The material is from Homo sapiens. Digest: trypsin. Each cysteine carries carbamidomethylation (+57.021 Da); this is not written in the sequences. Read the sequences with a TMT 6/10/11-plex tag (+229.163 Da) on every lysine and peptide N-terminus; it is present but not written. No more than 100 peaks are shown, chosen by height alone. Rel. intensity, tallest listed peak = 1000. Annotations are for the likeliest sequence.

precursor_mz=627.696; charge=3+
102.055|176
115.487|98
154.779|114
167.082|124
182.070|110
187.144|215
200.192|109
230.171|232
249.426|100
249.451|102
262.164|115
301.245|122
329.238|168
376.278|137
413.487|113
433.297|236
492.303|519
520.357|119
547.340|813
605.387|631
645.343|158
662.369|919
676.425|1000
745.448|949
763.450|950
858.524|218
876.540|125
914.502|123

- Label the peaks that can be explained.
  y1+ +K 376.278, y2+ +G 433.297, y3+ +N 547.340, y4+ +D 662.369, b1+ +V 329.238, b2+ +Y 492.303, b3+ +L 605.387, b4+ +A 676.425, b5+ +S 763.450, b6+ +L 876.540, y4-NH3+ 645.343, b5-H2O+ 745.448, b6-H2O+ 858.524, a1+ 301.245, immonium E 102.055, tag ion 230.171

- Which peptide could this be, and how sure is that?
  VYLASLETLDNGK (confident)

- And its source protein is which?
  Aldehyde dehydrogenase X, mitochondrial (ALDH1B1, P30837), residues 117 to 129.

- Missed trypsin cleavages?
  No site was missed.

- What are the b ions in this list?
  b1, b2, b3, b4, b5 and b6.

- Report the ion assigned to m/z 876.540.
  The signal at m/z 876.540 corresponds to b6+, namely the first 6 residues (VYLASL), charge 1+.